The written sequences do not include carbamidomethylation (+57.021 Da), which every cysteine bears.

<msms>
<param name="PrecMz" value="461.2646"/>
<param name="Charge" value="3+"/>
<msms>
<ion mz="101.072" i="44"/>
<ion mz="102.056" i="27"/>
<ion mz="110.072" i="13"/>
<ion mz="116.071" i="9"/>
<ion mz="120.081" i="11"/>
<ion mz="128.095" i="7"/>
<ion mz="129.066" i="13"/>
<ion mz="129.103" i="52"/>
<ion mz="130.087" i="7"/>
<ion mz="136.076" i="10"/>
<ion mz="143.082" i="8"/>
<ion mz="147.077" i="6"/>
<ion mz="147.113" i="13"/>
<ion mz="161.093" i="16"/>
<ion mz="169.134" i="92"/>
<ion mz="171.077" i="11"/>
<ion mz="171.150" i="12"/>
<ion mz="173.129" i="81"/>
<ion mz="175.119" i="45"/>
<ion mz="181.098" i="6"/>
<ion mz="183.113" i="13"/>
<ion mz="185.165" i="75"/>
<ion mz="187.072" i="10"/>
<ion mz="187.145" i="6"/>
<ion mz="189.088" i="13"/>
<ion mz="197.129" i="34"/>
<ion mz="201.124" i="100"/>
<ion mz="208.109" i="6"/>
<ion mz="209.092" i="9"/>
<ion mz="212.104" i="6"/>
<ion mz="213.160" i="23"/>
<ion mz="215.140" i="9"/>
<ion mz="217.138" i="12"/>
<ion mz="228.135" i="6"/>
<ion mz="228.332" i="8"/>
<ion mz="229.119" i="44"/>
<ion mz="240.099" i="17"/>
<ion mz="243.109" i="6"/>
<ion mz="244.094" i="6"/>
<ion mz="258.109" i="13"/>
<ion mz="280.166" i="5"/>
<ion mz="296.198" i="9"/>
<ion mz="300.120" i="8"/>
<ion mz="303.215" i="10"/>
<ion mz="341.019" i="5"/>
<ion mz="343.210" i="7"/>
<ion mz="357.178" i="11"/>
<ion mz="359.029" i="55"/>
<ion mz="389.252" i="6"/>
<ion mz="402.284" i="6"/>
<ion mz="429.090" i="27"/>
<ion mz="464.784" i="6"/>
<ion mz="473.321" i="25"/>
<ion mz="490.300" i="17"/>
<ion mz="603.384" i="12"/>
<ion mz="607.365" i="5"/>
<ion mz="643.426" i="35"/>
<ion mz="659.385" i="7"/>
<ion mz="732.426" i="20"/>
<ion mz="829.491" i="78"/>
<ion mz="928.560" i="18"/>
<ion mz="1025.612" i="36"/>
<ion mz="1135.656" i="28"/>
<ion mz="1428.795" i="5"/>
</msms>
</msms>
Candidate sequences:
  VEQPVGEGLAVKR (99%)
Modified residues: none
Monoisotopic mass: 1380.7725 Da
Precursor mass error: -0.4 ppm
Intensity explained: 39%
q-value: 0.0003
Protein match: Lysine-rich nucleolar protein 1 (Knop1, Q9Z2Q2)
Taxon: Mus musculus
Neutral mass: 1380.772 Da
Order not shown by the fragments: V1-E2, G6-E7, G8-L9
Annotated peaks: 101.072 (imm. Q) | 102.056 (imm. E) | 175.119 (y1+) | 201.124 (a2+) | 229.119 (b2+) | 244.094 (internal GEG) | 303.215 (y2+) | 357.178 (b3+) | 402.284 (y3+) | 464.784 (y9++) | 473.321 (y4+) | 643.426 (y6+) | 829.491 (y8+) | 928.560 (y9+) | 1025.612 (y10+) | 1135.656 (y11-H2O+)

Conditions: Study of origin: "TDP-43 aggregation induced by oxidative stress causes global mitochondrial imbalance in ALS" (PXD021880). This one is from Mus musculus. Proteolytic enzyme: trypsin. The instrument in this experiment was Q Exactive HF. Multiply charged fragments may be listed at their singly charged m/z, since the data were charge-deconvoluted.